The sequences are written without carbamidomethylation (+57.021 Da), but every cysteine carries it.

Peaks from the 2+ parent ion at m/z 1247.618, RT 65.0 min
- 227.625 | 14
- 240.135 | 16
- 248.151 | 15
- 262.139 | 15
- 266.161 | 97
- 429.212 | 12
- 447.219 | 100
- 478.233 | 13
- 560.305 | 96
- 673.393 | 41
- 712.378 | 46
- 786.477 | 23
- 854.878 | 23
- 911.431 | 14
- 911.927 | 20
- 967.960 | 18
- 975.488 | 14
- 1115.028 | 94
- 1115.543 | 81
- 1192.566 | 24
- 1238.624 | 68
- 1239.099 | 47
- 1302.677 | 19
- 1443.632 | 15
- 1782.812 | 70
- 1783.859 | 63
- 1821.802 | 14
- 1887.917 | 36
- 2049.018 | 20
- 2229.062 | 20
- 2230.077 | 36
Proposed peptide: HKPTFTPHMDMGDNVIIINADK (confidence 0.90)
Chemical formula: C109H172N30O33S2 | Intensity explained: 70% | Bonds covered: 8 of 21 | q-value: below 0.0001 | Protein match: Large ribosomal subunit protein uL13 (rplM, A1B6A9) | Location: 40-61 | Species: Paracoccus denitrificans | Residues whose order the peaks leave open: H1-K2, P3-T6, P7-D10, M11-V15, N19-A20, D21-K22
Assigned peaks: 248.151 (b2-18), 262.139 (y2), 266.161 (b2), 429.212 (y4-18), 447.219 (y4), 560.305 (y5), 673.393 (y6), 712.378 (b6), 786.477 (y7), 854.878 (b15^2+), 911.431 (b16^2+), 911.927 (b16^2+ isotope), 967.960 (b17^2+), 1115.028 (y20^2+), 1192.566 (b10), 1238.624 (parent-18^2+), 1239.099 (parent-17^2+), 1302.677 (y12), 2229.062 (y20), 2230.077 (y20 isotope)

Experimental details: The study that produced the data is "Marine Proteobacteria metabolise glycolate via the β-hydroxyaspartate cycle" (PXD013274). Species sampled: Paracoccus denitrificans PD1222. Recorded for this sample: strain: PD1222; material: cells; time: mid-exponential phase; extract: SDS lysate, tryptic peptides (SP3). The digest was prepared with trypsin. Acquisition instrument: Q Exactive.